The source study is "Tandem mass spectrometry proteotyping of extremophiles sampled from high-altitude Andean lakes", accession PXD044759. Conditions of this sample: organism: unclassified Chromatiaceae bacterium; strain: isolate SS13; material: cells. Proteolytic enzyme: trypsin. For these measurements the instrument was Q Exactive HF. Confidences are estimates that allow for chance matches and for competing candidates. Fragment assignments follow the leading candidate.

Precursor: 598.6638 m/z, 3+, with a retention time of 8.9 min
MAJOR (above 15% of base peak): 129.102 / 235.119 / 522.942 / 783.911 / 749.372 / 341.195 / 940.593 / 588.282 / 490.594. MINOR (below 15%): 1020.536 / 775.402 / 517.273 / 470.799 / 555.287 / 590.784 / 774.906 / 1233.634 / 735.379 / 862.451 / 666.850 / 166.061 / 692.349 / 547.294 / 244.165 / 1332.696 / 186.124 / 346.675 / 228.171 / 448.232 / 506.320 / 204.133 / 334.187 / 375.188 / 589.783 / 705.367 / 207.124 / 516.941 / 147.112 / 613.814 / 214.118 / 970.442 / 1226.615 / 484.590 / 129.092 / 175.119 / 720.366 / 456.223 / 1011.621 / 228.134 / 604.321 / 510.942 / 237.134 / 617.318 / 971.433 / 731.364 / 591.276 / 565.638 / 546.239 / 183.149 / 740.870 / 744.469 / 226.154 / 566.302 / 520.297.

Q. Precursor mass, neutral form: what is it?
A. The expression (m/z − 1.00728) × 3 evaluates to 1792.970 Da.

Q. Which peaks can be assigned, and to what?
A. y1-H2O at 129.102, y15 3+ at 522.942, y15 2+ at 783.911, y7 at 749.372, y3 at 341.195, y14 3+ at 490.594, y10 at 1020.536, y15-NH3 2+ at 775.402, y5 at 555.287, y15-H2O 2+ at 774.906, y12 at 1233.634, y14 2+ at 735.379, y8 at 862.451, y13 2+ at 666.850, y6 at 692.349, PHVNV internal at 547.294, y13 at 1332.696, y2-H2O at 186.124, y6 2+ at 346.675, b2 at 228.171, PHVN internal at 448.232, y2 at 204.133, PHV internal at 334.187, y7 2+ at 375.188, y1 at 147.112, y4 at 456.223, PHVNVG internal at 604.321, y12 2+ at 617.318, y7-H2O at 731.364, y16 3+ at 565.638

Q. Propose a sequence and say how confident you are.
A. VKPHVNVGTIGHVDHGK - near certain, 99%